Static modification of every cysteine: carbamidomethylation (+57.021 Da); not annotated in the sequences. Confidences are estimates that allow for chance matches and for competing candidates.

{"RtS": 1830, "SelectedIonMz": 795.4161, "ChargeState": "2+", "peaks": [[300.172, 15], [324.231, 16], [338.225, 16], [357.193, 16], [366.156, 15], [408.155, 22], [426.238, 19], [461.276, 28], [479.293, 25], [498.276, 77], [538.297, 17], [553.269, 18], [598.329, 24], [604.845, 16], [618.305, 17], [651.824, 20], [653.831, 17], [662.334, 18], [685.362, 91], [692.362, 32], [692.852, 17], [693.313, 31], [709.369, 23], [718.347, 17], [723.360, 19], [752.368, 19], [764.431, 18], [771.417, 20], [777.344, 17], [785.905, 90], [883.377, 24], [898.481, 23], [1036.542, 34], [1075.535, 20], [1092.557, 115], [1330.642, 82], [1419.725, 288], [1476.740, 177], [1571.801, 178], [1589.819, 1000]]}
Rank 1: IGPMVGHNVSHSNIK
Probability correct: 99%
Elemental formula: C68H112N22O20S; Explained intensity: 72%; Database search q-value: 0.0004; Source protein: Large ribosomal subunit protein bL28 (rpmB, B8H0R5); Position in protein: 10-24
What each peak is: y4 at 461.276, b5 at 498.276, y5 at 598.329, y6 at 685.362, b7 at 692.362, y8 at 898.481, y10-NH3 at 1075.535, y10 at 1092.557, b13 at 1330.642, y13 at 1419.725, y14 at 1476.740, precursor at 1589.819

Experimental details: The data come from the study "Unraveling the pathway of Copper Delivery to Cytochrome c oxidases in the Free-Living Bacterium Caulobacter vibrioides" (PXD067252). This one is from Caulobacter vibrioides NA1000. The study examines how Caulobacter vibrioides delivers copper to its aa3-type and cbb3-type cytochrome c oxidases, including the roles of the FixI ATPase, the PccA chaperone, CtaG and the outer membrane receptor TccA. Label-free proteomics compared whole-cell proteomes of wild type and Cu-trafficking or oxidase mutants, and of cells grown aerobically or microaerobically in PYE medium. Sample details: strain: NA1000; material: whole cells. The proteins were cleaved with trypsin. Recorded on timsTOF Pro.